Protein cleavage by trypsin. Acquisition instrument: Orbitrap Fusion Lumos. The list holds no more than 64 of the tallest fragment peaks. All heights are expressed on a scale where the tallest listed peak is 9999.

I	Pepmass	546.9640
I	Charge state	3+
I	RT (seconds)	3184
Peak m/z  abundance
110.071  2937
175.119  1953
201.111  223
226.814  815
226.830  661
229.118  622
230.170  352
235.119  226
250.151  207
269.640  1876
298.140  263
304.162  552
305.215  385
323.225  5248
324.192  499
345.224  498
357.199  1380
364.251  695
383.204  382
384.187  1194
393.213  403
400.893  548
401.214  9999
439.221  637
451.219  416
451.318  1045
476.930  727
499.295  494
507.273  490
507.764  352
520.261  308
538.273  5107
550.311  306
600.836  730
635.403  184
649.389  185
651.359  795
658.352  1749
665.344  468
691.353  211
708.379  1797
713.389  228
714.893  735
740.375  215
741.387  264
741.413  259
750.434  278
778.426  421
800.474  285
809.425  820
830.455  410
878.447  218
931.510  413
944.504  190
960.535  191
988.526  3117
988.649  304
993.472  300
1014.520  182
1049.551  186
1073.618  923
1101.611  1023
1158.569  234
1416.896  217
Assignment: [TMTpro]-Q[Ammonia-loss]VLDSTGIHPER
Estimated probability: 70%
Alternative assignments: something unlisted (prob. 30%)
Assigned peaks: 110.071 = Imm-H | 175.119 = y(1) | 201.111 = y(3)++ | 229.118 = internal-LD | 235.119 = internal-HP | 269.640 = y(4)++ | 304.162 = y(2) | 305.215 = tag ion | 383.204 = y(3)-H2O | 384.187 = y(3)-NH3 | 401.214 = y(3) | 520.261 = y(4)-H2O | 538.273 = y(4) | 651.359 = y(5) | 691.353 = y(6)-NH3 | 708.379 = y(6) | 809.425 = y(7) | 830.455 = b(5) | 878.447 = y(8)-H2O | 931.510 = b(6) | 960.535 = a(7) | 988.526 = b(7) | 993.472 = y(9)-H2O | 1073.618 = a(8) | 1101.611 = b(8)